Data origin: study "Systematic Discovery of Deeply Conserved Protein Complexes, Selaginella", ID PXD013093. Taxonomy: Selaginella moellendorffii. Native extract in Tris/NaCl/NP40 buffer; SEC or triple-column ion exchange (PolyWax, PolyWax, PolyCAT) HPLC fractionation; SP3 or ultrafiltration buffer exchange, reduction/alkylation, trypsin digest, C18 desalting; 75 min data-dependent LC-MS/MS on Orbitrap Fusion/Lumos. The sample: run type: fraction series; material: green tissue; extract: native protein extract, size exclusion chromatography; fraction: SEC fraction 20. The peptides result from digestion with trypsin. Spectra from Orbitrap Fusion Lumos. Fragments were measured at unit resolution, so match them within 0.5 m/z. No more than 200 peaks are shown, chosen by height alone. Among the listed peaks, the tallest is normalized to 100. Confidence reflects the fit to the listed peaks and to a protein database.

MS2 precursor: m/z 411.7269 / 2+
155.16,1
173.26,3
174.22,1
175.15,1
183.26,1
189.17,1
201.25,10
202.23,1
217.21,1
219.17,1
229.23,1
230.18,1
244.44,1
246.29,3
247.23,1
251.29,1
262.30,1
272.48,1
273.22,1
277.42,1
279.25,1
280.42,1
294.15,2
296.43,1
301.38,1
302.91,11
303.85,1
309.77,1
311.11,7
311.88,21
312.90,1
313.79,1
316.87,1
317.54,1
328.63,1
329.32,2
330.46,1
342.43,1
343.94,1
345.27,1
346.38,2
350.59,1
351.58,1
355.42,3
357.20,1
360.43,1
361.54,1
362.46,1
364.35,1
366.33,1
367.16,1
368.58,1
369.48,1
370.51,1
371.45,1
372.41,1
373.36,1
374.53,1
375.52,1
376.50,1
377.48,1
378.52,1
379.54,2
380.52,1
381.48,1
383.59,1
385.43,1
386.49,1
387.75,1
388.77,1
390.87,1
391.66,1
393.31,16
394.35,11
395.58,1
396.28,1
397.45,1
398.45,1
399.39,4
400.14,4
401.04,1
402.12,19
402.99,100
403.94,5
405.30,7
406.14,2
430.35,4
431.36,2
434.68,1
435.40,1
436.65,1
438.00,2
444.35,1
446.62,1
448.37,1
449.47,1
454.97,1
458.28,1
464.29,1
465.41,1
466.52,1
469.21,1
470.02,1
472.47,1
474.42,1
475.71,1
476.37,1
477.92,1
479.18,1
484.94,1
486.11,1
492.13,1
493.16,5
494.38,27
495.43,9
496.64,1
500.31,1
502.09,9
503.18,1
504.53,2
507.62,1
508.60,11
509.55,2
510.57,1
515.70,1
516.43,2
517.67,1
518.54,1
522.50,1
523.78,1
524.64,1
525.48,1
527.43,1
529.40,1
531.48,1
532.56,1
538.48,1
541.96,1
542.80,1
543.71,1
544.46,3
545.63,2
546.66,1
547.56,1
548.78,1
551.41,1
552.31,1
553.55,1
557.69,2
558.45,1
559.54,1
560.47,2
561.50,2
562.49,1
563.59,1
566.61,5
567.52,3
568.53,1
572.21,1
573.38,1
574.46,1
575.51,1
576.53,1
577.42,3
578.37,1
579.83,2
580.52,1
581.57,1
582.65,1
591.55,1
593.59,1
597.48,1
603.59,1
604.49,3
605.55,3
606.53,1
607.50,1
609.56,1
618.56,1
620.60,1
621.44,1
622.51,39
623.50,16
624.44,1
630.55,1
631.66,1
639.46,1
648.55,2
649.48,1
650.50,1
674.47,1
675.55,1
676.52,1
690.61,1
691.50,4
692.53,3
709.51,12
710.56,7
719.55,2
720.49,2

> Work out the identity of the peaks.
173.26 a2, 201.25 b2, 246.29 y2, 302.91 y5-H2O^2, 311.88 y5^2, 329.32 b3, 355.42 y6^2, 393.31 y3, 402.99 p-H2O^2, 430.35 b4, 494.38 y4, 495.43 y4 iso1, 577.42 b5, 578.37 b5 iso1, 604.49 y5-H2O, 622.51 y5, 623.50 y5 iso1, 691.50 y6-H2O, 709.51 y6, 710.56 y6 iso1

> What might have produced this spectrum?
LSQTFAR (99%)

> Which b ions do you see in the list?
b2, b3, b4 and b5.

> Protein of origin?
Flavodoxin-like domain-containing protein (SELMODRAFT_448354, D8T6P8), residues 322 to 328 (other genes whose proteins hold it: 1).

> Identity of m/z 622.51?
The ion observed at m/z 622.51 is y5. It represents the last 5 residues (QTFAR), charge 1+.